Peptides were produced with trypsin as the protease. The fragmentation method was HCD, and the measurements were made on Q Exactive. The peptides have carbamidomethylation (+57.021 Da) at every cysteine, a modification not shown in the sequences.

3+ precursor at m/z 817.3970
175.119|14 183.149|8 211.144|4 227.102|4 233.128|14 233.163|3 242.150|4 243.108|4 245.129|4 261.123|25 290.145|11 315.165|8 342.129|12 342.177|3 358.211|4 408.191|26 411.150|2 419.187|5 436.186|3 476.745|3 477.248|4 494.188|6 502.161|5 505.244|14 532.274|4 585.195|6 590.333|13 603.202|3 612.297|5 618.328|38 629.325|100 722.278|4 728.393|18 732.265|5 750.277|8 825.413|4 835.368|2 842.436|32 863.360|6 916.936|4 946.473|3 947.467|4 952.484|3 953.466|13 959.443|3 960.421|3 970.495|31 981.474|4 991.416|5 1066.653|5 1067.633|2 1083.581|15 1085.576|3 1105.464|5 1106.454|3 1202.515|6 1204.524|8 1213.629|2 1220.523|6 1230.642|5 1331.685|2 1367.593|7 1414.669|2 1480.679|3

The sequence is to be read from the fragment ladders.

The precursor sits at m/z 817.3970 with charge 3+, so the neutral mass is 2449.169 Da.

With water plus a proton (19.018) as the starting point, the y ladder from the C-terminus reads:
y1 175.119: +156.101 = R
y2 290.145: +115.026 = D
y3 419.187: +129.042 = E
y4 532.274: +113.087 = L/I
y5 629.325: +97.051 = P
y6 728.393: +99.068 = V
y7 842.436: +114.043 = N
y8 970.495: +128.059 = Q
y9 1083.581: +113.086 = L/I
y10 1230.642: +147.061 = F
y11 1331.685: +101.043 = T
MH+ minus the last y ion: 1118.49 = a gap that this step does not resolve

Starting from a proton (1.007), the b series reads from the N-terminus:
b2 261.123: +260.116 = a gap that fits L/I + M(+15.99), or P + Y (order open)
b3 408.191: +147.068 = F
b4 505.244: +97.053 = P
b5 618.328: +113.084 = L/I
b 959.443: +341.115 = a gap that this step does not resolve
b 1220.523: +261.080 = a gap that fits C(+57.02) + T, or M(+15.99) + N (order open)
b 1367.593: +147.070 = F
b 1480.679: +113.086 = L/I

Given the precursor mass, the b ion at 959.443 and the y ion at 1331.685 break bonds that are 160.06 apart: C(+57.02)

What the steps support is {260.116}FPL{341.115}CTFLQNVPLEDR; they leave the rest open. Each L may be isoleucine.

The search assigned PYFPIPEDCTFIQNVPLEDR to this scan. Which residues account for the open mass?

260.116 = PY (calculated 260.116)
341.115 = PED (calculated 341.122)
The peptide's calculated mass is 2449.162 Da.

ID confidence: secure
Annotated peaks: y1+ 175.119 | y2+ 290.145 | y3+ 419.187 | y4+ 532.274 | y5+ 629.325 | y5++ 315.165 | y6+ 728.393 | y7+ 842.436 | y8+ 970.495 | y9+ 1083.581 | y10+ 1230.642 | y11+ 1331.685 | b2+ 261.123 | b3+ 408.191 | b4+ 505.244 | b5+ 618.328 | b8+ 959.443 | b10+ 1220.523 | b11+ 1367.593 | b12+ 1480.679 | y5-NH3+ 612.297 | y7-NH3+ 825.413 | y8-H2O+ 952.484 | y8-NH3+ 953.466 | y8-H2O++ 476.745 | y10-NH3+ 1213.629 | b10-H2O+ 1202.515 | a2+ 233.128 | a4+ 477.248 | a5+ 590.333 | int. PI-CO 183.149 | int. PI 211.144 | int. PE 227.102 | int. IQ 242.150 | int. QN 243.108 | int. FP 245.129 | int. PED 342.129 | int. QNV 342.177 | int. FPI 358.211 | int. PEDC 502.161 | int. PEDCTF 750.277